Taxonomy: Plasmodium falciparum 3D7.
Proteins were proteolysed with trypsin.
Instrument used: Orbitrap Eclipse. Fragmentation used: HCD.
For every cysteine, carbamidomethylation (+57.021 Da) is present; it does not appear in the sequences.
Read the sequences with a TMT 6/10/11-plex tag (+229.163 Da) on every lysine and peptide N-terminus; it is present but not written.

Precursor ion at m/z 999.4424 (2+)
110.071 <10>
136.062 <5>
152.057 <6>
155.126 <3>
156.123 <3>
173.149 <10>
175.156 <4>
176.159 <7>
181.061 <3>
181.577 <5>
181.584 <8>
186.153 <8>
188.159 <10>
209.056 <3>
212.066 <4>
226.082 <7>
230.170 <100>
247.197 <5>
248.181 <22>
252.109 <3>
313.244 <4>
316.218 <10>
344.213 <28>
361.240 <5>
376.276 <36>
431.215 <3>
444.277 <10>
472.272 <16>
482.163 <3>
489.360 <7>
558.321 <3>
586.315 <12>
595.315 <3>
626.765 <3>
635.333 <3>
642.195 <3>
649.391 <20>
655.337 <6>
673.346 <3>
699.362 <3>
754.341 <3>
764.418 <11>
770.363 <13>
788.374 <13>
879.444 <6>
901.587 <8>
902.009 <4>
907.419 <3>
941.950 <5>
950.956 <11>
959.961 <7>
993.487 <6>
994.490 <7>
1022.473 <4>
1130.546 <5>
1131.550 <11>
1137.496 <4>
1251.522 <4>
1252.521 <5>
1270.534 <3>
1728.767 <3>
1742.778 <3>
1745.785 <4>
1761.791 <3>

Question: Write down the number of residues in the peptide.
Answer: The peptide is 12 residues long.

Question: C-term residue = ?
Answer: K (lysine).

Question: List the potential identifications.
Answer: NQNS[Phospho]DHNDDCIK, 0.99

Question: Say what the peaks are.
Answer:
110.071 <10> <imm H>
136.062 <5> <unassigned>
152.057 <6> <unassigned>
155.126 <3> <unassigned>
156.123 <3> <unassigned>
173.149 <10> <unassigned>
175.156 <4> <unassigned>
176.159 <7> <unassigned>
181.061 <3> <unassigned>
181.577 <5> <unassigned>
181.584 <8> <unassigned>
186.153 <8> <unassigned>
188.159 <10> <unassigned>
209.056 <3> <unassigned>
212.066 <4> <unassigned>
226.082 <7> <unassigned>
230.170 <100> <intact tag>
247.197 <5> <unassigned>
248.181 <22> <unassigned>
252.109 <3> <unassigned>
313.244 <4> <unassigned>
316.218 <10> <a1>
344.213 <28> <b1>
361.240 <5> <unassigned>
376.276 <36> <y1>
431.215 <3> <unassigned>
444.277 <10> <a2>
472.272 <16> <b2>
482.163 <3> <internal DHND>
489.360 <7> <y2>
558.321 <3> <a3>
586.315 <12> <b3>
595.315 <3> <unassigned>
626.765 <3> <unassigned>
635.333 <3> <unassigned>
642.195 <3> <unassigned>
649.391 <20> <y3>
655.337 <6> <b4-98>
673.346 <3> <unassigned>
699.362 <3> <unassigned>
754.341 <3> <unassigned>
764.418 <11> <y4>
770.363 <13> <b5-98>
788.374 <13> <unassigned>
879.444 <6> <y5>
901.587 <8> <unassigned>
902.009 <4> <unassigned>
907.419 <3> <b6-98>
941.950 <5> <unassigned>
950.956 <11> <unassigned>
959.961 <7> <unassigned>
993.487 <6> <y6>
994.490 <7> <y6 M+1>
1022.473 <4> <unassigned>
1130.546 <5> <y7>
1131.550 <11> <unassigned>
1137.496 <4> <unassigned>
1251.522 <4> <b9-98>
1252.521 <5> <b9-98 M+1>
1270.534 <3> <unassigned>
1728.767 <3> <unassigned>
1742.778 <3> <unassigned>
1745.785 <4> <unassigned>
1761.791 <3> <unassigned>

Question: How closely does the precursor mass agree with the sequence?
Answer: The theoretical m/z is 999.4431, which gives an error of -0.7 ppm.